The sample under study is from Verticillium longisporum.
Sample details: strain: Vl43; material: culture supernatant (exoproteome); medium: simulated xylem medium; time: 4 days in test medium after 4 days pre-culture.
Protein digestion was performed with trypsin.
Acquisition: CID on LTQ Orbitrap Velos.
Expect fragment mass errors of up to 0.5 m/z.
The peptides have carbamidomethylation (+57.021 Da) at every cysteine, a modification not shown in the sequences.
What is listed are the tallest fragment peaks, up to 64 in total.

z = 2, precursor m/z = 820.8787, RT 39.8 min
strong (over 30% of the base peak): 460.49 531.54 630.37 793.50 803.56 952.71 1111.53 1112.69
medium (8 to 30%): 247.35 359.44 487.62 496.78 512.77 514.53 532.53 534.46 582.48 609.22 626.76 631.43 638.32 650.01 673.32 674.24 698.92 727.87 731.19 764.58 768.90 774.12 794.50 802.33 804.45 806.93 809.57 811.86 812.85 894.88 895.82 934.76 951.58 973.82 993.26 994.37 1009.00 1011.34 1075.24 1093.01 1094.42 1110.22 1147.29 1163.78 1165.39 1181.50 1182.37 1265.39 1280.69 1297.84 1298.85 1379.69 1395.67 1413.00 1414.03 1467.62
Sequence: NGGDWCGTYVATIAR (prob. 0.99)
Mods: only the fixed ones
Chemical formula: C70H105N21O23S
Mass error: +0.9 ppm
Cleavages seen: 9 of 14
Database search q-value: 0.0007
Source protein: Uncharacterized protein (BN1708_006741, A0A0G4KN56)
Ion assignments:
* 359.44 = y3
* 460.49 = y4
* 531.54 = y5
* 630.37 = y6
* 793.50 = y7
* 951.58 = y9
* 1111.53 = y10
* 1297.84 = y11
* 1011.34 = b9
* 1181.50 = b11
* 1395.67 = b13
* 1280.69 = y11-NH3
* 673.32 = b6-NH3
* 993.26 = b9-H2O
* 994.37 = b9-NH3
* 811.86 = prec-H2O++
* 532.53 = y5 isotope
* 794.50 = y7 isotope
* 1182.37 = b11 isotope